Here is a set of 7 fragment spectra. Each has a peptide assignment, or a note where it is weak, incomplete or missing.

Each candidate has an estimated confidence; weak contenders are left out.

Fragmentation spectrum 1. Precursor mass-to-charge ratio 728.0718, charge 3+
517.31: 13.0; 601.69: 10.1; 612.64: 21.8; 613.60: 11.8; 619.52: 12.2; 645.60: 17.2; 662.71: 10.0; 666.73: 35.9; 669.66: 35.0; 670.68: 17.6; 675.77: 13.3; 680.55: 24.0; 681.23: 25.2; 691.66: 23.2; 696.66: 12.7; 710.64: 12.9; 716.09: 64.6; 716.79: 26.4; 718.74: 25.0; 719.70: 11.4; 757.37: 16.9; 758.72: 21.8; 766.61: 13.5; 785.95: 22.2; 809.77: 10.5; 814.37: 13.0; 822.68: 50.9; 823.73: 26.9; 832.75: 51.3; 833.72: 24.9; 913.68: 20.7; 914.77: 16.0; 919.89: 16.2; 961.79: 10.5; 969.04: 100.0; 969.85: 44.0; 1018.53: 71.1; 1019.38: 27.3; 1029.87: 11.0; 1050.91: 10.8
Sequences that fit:
- HVLEVLMPLSTEYGGPLVVK picked at isotope +1 - favoured, 70%
Observed mass: 2181.194 Da (M+1 peak)
Peak assignments: 612.64 = y6, 669.66 = y7, 832.75 = y8, 961.79 = y9, 680.55 = y13^2, 691.66 = b6, 822.68 = b7, 675.77 = b12^2, 757.37 = b13^2, 814.37 = b15^2, 1018.53 = b19^2, 666.73 = b12-H2O^2, 670.68 = y7 isotope, 823.73 = b7 isotope, 833.72 = y8 isotope

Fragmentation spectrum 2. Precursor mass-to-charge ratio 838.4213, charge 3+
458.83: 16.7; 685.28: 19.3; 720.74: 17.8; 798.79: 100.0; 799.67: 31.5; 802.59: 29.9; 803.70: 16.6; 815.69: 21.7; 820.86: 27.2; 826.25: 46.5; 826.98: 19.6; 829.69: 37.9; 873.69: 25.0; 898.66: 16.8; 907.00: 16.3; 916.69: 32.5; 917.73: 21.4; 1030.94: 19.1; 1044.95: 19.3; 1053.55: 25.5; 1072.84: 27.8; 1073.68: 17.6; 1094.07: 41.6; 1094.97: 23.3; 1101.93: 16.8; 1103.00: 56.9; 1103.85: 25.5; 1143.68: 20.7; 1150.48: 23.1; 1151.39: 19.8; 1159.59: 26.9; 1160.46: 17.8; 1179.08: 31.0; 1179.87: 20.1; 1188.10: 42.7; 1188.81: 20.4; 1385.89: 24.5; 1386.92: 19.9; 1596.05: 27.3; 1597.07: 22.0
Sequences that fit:
- HGIVVTAHTPLGGGAAN(deam)EEWFGYK picked at isotope +1 - favoured, 80%
- HGIVVTAHTPLGGGAANEEWFGYK picked at isotope +2 - outside chance, 10%
Either deamidation, or the instrument picked a heavier isotope.
Observed mass: 2512.242 Da (M+1 peak)
Peak assignments, assuming the first: 829.69 = y6, 798.79 = y15^2, 1053.55 = y20^2, 1159.59 = y22^2, 1188.10 = y23^2, 815.69 = b8, 916.69 = b9, 458.83 = b9^2, 720.74 = b16^2, 907.00 = b19^2, 1044.95 = y20-H2O^2, 685.28 = b15^2 or y13-H2O^2, 917.73 = b9 isotope

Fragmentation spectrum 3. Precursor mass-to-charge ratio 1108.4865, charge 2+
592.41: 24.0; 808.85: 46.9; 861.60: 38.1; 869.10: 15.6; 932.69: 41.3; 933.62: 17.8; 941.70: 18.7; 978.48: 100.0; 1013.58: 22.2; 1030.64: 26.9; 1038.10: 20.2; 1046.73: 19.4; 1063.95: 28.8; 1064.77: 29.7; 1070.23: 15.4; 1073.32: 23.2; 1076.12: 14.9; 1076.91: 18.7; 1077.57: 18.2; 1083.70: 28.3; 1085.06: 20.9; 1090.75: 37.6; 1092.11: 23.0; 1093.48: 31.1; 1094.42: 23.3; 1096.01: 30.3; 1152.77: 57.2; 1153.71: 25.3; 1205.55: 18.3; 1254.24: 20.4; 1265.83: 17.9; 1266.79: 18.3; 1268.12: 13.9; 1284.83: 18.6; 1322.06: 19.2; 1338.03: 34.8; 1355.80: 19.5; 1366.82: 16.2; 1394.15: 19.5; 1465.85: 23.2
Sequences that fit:
- GYNPTW(diox)EAIGYAGPDPNSM(ox)K - outside chance, 35%
Observed mass: 2214.958 Da
Peak assignments: 592.41 = y5, 861.60 = y8, 932.69 = y9, 1152.77 = y11, 1265.83 = y12, 1465.85 = y14, 941.70 = y17^2, 1064.77 = b9, 1284.83 = b11, 1355.80 = b12, 1077.57 = y10-H2O, 1046.73 = b9-H2O, 1266.79 = b11-H2O, 1153.71 = y11 isotope

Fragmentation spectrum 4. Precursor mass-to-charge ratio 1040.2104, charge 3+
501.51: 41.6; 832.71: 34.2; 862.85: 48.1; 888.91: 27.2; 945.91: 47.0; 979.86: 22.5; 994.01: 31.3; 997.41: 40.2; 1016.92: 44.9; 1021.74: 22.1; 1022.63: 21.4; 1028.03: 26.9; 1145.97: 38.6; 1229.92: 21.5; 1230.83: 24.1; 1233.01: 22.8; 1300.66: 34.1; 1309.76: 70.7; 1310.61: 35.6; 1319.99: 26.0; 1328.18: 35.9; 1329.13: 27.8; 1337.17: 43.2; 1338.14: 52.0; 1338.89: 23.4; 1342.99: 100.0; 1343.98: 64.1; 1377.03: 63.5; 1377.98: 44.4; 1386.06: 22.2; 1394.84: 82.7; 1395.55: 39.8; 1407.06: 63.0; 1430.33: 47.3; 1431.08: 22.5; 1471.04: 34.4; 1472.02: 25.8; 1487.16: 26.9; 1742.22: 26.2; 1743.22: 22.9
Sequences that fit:
- LFNAPVGDSEQ(deam)AIGAGTIGSSEAIM(ox)LAGLALK - outside chance, 35%
- LFN(deam)APVGDSEQAIGAGTIGSSEAIM(ox)LAGLALK - outside chance, 25%
- LFNAPVGDSEQAIGAGTIGSSEAIM(ox)LAGLALK picked at isotope +1 - outside chance, 10%
Observed mass: 3117.609 Da
Peak assignments, assuming the first: 501.51 = y5, 832.71 = y8, 945.91 = y9, 1016.92 = y10, 1145.97 = y11, 1233.01 = y12, 1319.99 = y13, 1377.03 = y14, 888.91 = y19^2, 1337.17 = y28^2, 1230.83 = b12, 1309.76 = b27^2, 1394.84 = b29^2, 1487.16 = b31^2, 1386.06 = b29-H2O^2, 1377.98 = y14 isotope

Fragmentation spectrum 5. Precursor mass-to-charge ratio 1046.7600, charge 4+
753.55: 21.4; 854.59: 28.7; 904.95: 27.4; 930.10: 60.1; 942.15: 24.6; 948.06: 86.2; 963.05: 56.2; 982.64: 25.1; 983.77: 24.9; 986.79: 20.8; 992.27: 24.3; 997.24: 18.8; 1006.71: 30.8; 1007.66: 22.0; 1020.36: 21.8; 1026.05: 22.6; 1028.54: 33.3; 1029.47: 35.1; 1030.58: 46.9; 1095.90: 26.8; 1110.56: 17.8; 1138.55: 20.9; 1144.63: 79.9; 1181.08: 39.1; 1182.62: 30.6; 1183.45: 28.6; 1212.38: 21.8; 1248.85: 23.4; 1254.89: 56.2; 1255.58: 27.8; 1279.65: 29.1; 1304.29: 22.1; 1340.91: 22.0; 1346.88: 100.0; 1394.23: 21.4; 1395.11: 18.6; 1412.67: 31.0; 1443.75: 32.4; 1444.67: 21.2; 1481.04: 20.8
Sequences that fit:
- SDIPGHVYDVVNALPSN(deam)AHPMTQLTAGVMALQTDSEFQK picked at isotope +1 - outside chance, 35%
- SDIPGHVYDVVN(deam)ALPSNAHPMTQLTAGVMALQTDSEFQK picked at isotope +1 - outside chance, 30%
- SDIPGHVYDVVNALPSNAHPMTQ(deam)LTAGVMALQTDSEFQK picked at isotope +1 - outside chance, 10%
Observed mass: 4183.011 Da (M+1 peak)
Peak assignments, assuming the first: 753.55 = y6, 854.59 = y7, 982.64 = y8, 1095.90 = y9, 1182.62 = b11, 1481.04 = b14, 1394.23 = b27^2, 930.10 = b27^3, 1443.75 = b28^2, 963.05 = b28^3, 1006.71 = b29^3, 1030.58 = b30^3, 1144.63 = b33^3, 1254.89 = b36^3, 1183.45 = b11 isotope

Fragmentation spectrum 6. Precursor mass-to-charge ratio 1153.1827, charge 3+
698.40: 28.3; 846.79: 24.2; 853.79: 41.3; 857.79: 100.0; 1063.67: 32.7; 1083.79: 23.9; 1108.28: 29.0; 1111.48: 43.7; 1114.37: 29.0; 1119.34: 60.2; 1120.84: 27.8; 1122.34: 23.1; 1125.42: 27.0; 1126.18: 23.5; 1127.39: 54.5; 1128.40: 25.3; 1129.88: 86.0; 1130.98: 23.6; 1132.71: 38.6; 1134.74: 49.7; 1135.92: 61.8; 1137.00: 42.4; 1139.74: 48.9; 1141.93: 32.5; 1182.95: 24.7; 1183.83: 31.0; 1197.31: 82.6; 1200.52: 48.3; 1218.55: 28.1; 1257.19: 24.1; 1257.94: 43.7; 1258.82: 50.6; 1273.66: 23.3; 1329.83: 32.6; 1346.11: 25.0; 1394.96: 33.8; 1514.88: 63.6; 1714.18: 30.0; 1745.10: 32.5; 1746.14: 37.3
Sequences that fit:
- GALYFSGEHTHEHYN(deam)GYVHGAYYSGIDAANR - outside chance, 25%
Observed mass: 3456.526 Da
Peak assignments: 1257.94 = y12, 1394.96 = y13, 1714.18 = y16, 857.79 = y16^2, 1063.67 = b10, 1329.83 = b12, 1745.10 = b15, 1120.84 = b20-H2O^2 or y20-H2O^2, 1182.95 = b11-H2O or y11-H2O, 1746.14 = b15 isotope

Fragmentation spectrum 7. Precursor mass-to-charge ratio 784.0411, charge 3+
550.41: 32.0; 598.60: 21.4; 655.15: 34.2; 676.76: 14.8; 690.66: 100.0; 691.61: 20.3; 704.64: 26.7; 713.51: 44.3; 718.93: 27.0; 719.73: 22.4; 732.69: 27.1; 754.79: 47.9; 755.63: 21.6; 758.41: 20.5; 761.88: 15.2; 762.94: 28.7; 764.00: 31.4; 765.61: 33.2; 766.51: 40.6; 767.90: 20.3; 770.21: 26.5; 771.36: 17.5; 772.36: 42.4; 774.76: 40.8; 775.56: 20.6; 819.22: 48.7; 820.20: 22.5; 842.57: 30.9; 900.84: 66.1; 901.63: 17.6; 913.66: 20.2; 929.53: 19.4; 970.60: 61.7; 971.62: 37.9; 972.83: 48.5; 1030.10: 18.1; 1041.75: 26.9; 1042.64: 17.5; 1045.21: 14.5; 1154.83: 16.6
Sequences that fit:
- YKDEGKEM(ox)VVLAGAEYGSGSSR picked at isotope +1 - probable, 90%
Chemical formula: C99H157N27O37S
Bonds covered: 8 of 21
Observed mass: 2349.101 Da (M+1 peak)
Stretches of unproven order: Y1-V10, G17-S18, G19-R22
Peak assignments: 550.41 = y6, 713.51 = y7, 842.57 = y8, 913.66 = y9, 970.60 = y10, 1041.75 = y11, 1154.83 = y12, 598.60 = b10^2, 655.15 = b11^2, 690.66 = b12^2, 718.93 = b13^2, 754.79 = b14^2, 819.22 = b15^2, 900.84 = b16^2, 972.83 = b18^2, 971.62 = y10 isotope, 1042.64 = y11 isotope

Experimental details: The sample under study is from Selaginella moellendorffii. The protease here was trypsin. The instrument was Orbitrap Fusion Lumos. Fragments were measured at unit resolution, so match them within 0.5 m/z.